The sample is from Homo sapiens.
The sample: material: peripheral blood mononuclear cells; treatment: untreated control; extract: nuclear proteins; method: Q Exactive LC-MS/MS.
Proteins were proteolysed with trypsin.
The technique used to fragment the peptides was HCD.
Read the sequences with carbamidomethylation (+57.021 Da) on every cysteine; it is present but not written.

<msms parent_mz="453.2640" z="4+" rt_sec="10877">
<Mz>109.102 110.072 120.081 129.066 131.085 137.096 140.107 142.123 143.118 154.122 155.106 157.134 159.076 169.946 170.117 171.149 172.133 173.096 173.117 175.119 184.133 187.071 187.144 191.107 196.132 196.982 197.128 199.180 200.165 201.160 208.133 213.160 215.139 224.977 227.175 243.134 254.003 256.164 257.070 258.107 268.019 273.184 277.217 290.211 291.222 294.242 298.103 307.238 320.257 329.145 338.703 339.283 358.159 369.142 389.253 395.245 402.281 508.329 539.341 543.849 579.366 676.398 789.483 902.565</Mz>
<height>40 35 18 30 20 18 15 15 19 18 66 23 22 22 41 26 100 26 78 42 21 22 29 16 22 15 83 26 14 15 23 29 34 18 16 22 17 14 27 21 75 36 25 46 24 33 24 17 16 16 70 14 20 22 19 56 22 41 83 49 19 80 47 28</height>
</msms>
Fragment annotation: {"175.119": "y1 +R", "402.281": "y3 +VK", "539.341": "y4 +H", "676.398": "y5 +H", "338.703": "y5^2", "789.483": "y6 +I", "395.245": "y6^2", "902.565": "y7 +I", "508.329": "y8^2 +L", "543.849": "y9^2 +A", "579.366": "y10^2 +A", "197.128": "a2", "256.164": "internal AAL", "258.107": "internal DAA", "329.145": "internal DAAA", "358.159": "internal LED", "110.072": "immonium H"}
Shortlist:
  [Gln->pyro-Glu]-QILEDAAALIIHHVKR - 99%
Intensity explained: 36%; Bonds covered: 9 of 15; Protein match: Paired amphipathic helix protein Sin3a (SIN3A, Q96ST3); Organism: Homo sapiens